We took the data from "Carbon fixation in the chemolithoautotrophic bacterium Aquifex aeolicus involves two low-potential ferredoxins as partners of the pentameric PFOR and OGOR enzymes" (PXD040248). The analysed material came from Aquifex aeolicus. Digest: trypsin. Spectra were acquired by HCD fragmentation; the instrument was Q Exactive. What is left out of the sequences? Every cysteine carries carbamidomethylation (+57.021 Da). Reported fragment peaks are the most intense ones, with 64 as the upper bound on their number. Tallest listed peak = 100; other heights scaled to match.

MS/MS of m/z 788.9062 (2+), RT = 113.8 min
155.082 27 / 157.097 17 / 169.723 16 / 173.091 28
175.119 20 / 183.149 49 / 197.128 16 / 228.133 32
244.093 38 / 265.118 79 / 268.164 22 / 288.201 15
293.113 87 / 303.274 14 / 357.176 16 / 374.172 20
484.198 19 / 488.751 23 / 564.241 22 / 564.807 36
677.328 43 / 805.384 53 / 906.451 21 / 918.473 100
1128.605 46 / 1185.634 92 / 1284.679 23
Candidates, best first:
- EYVGPIIQLCQEK, 99%
Mods: only the fixed ones; Formula: C70H113N17O22S; Mass error: +0.7 ppm; Explained intensity: 69%; Source protein: Elongation factor 4 (lepA, O67618); Position in protein: 417-429; Protein's organism: Aquifex aeolicus; Order taken from the database: E1-Y2, P5-I6, C10-K13
Peak identities: 155.082 GP internal, 157.097 VG internal, 265.118 a2, 268.164 GPI internal, 293.113 b2, 374.172 b3-H2O, 564.241 y4, 564.807 y9²⁺, 677.328 y5, 805.384 y6, 918.473 y7, 1128.605 y9, 1185.634 y10, 1284.679 y11